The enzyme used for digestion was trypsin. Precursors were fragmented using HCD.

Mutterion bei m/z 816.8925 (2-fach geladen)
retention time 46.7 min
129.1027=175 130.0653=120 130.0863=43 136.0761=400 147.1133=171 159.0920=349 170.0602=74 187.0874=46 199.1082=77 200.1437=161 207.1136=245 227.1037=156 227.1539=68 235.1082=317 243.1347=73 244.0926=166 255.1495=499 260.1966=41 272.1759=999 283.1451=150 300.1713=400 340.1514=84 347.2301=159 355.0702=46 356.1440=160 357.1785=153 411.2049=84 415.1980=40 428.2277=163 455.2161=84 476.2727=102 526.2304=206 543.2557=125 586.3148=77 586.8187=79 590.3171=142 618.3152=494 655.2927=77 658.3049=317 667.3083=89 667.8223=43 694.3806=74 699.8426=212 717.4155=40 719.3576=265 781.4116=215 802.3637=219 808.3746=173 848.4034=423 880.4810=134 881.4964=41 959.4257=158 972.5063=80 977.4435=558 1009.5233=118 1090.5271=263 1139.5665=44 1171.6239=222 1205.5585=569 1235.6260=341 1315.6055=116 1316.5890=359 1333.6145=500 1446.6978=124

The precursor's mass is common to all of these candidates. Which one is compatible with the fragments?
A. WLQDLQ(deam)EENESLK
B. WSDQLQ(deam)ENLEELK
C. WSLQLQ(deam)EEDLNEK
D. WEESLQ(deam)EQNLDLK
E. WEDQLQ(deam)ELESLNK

The answer is WLQDLQ(deam)EENESLK, option A.

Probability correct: 99%
Annotated peaks:
- 129.1027: y1-18
- 130.0863: y1-17
- 147.1133: y1
- 159.0920: immonium W
- 243.1347: LQ(deam) internal
- 244.0926: QD internal
- 260.1966: y2
- 272.1759: a2
- 300.1713: b2
- 347.2301: y3
- 357.1785: LQD internal
- 411.2049: b3-17
- 428.2277: b3
- 476.2727: y4
- 526.2304: b4-17
- 543.2557: b4
- 590.3171: y5
- 658.3049: y11-18^2
- 667.3083: y11^2
- 719.3576: y6
- 808.3746: parent-17^2
- 848.4034: y7
- 959.4257: y8-18
- 977.4435: y8
- 1090.5271: y9
- 1205.5585: y10
- 1315.6055: y11-18
- 1316.5890: y11-17
- 1333.6145: y11
- 1446.6978: y12